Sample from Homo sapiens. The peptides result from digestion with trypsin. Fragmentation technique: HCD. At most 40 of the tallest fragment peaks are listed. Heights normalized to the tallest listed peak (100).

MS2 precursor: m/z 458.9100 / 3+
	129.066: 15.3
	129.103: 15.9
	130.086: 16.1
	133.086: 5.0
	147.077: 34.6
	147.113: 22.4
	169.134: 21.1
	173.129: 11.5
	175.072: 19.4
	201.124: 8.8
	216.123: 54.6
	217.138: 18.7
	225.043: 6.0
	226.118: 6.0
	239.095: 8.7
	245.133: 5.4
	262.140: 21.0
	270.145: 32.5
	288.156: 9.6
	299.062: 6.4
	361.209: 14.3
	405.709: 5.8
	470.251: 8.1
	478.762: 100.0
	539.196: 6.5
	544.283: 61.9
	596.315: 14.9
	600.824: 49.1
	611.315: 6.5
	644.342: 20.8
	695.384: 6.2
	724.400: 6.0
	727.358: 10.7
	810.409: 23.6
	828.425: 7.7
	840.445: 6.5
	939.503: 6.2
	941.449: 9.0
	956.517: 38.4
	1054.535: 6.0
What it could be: {"SSLMPLRNDVDK": 0.90}
Modified residues: none
Error: +7.9 ppm
Bond coverage: 7 of 11
Precursor neutral mass: 1373.708 Da
Residues whose order the peaks leave open: P5-D9
Identified fragments:
  147.113 y1
  262.140 y2
  361.209 y3
  956.517 y8
  478.762 y8^2
  544.283 y9^2
  600.824 y10^2
  644.342 y11^2
  175.072 b2
  288.156 b3
  129.103 y1-H2O
  130.086 y1-NH3
  470.251 y8-NH3^2
  270.145 b3-H2O
  147.077 a2
  173.129 internal SL-CO
  201.124 internal SL
  217.138 internal LM-CO
  245.133 internal LM
  596.315 internal PLRND
  695.384 internal PLRNDV